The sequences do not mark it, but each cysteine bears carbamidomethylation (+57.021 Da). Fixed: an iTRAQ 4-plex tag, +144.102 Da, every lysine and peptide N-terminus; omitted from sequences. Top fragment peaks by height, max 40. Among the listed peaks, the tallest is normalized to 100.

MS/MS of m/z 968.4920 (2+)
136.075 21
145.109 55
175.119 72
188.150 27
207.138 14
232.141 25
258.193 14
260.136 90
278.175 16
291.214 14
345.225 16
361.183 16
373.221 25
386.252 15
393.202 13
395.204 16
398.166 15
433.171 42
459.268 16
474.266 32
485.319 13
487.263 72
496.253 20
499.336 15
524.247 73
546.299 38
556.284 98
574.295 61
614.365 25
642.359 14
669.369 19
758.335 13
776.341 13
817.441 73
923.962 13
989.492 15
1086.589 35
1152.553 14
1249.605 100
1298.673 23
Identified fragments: 175.119 (y1 +R), 361.183 (y3 +GE), 474.266 (y4 +I), 817.441 (y7 +LTE), 989.492 (y9 +GD), 1152.553 (y10 +Y), 1249.605 (y11 +P), 260.136 (b1 +D), 373.221 (b2 +L), 487.263 (b3 +N), 574.295 (b4 +S), 556.284 (b4-H2O), 669.369 (b5-H2O), 232.141 (a1), 345.225 (a2), 459.268 (a3), 546.299 (a4), 433.171 (internal-PYGD), 136.075 (imm Y), 145.109 (whole tag)
Plausible peptides: {"DLNSLPYGDLTEIGER": "very strong"}
Calculated monoisotopic mass: 1934.9707 Da
Bond coverage: 11 of 15
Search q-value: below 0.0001
Source protein: ATP-binding cassette sub-family C member 12 (Abcc12, Q80WJ6)
Taxon: Mus musculus
Observed mass: 1934.969 Da

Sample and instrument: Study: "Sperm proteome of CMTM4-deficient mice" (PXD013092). Sample from Mus musculus. Recorded for this sample: material: sperm; itraq mix: Cmtm4 knockout and wild type. Protease: trypsin. The experiment used Q Exactive as its mass spectrometer.